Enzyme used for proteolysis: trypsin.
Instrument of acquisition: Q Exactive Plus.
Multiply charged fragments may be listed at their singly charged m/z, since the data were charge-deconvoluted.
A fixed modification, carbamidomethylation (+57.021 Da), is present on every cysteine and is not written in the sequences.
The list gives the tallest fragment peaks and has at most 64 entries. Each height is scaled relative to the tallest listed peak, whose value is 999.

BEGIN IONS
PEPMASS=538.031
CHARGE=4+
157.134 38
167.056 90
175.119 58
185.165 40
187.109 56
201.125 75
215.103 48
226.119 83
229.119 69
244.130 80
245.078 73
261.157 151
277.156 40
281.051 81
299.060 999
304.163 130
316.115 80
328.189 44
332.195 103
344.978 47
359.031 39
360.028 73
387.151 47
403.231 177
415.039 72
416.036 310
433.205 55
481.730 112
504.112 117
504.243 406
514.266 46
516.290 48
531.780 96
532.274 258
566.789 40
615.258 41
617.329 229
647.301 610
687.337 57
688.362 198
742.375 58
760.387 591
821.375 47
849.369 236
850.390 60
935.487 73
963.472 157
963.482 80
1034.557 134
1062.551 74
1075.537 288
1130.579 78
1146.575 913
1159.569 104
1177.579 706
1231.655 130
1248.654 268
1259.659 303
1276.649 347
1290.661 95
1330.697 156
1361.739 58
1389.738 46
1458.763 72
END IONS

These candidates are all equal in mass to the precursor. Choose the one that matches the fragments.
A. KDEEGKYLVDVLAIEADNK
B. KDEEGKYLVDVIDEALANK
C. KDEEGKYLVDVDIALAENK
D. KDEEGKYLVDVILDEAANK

Answer D: KDEEGKYLVDVILDEAANK.

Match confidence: near certain, 99%
Annotation: b(2)-H2O (226.12); b(2) (244.13); y(2) (261.16); internal-EEG (316.12); internal-LVD (328.19); y(3) (332.20); internal-DEAA (387.15); y(4) (403.23); y(5)-H2O (514.27); b(9) 2+ (531.78); y(5) (532.27); y(6) (647.30); b(6) (687.34); y(7)-H2O (742.38); y(7) (760.39); b(7) (850.39); a(8) (935.49); b(8) (963.48); a(9) (1034.56); b(9) (1062.55); b(10)-H2O (1159.57); b(10) (1177.58); a(11) (1248.65); b(11) (1276.65); a(12) (1361.74); b(12) (1389.74)